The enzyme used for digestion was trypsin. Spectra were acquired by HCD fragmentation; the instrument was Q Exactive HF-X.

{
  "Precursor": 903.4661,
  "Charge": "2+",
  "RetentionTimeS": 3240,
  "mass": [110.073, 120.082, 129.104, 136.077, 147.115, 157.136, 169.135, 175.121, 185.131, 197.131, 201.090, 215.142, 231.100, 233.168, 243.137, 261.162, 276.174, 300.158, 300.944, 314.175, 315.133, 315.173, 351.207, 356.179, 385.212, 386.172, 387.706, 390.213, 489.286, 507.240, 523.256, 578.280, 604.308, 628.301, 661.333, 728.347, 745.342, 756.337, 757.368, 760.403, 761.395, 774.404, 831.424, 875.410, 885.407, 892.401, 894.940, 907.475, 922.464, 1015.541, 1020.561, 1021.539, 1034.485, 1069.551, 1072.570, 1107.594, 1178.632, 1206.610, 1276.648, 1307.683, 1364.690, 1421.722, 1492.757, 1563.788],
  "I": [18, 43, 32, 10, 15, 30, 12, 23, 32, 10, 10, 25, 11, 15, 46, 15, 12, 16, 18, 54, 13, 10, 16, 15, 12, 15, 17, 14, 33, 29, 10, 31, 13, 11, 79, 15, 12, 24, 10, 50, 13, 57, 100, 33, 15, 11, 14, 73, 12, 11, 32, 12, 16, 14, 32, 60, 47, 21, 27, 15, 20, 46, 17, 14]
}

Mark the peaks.
175.121: y1 | 390.213: y3 | 489.286: y4 | 604.308: y5 | 661.333: y6 | 760.403: y7 | 907.475: y8 | 1020.561: y9 | 1107.594: y10 | 1178.632: y11 | 1307.683: y12 | 1364.690: y13 | 1421.722: y14 | 1492.757: y15 | 1563.788: y16 | 243.137: b2 | 314.175: b3 | 385.212: b4 | 628.301: b7 | 215.142: a2 | 201.090: internal-EA | 233.168: internal-LF-CO | 261.162: internal-LF | 315.133: internal-AGGE | 315.173: internal-VQS | 120.082: imm F

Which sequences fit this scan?
IEAAGGEASLFVGDVQSR 0.99

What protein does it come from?
2,3-butanediol dehydrogenase, S-alcohol forming, (S)-acetoin-specific (C122C_1920, A0A9Q3XTX1, Leuconostoc gasicomitatum), residues 47 to 64.

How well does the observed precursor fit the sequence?
Compared with the calculated m/z (903.4550), the error amounts to +12.2 ppm.

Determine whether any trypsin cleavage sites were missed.
Zero missed sites.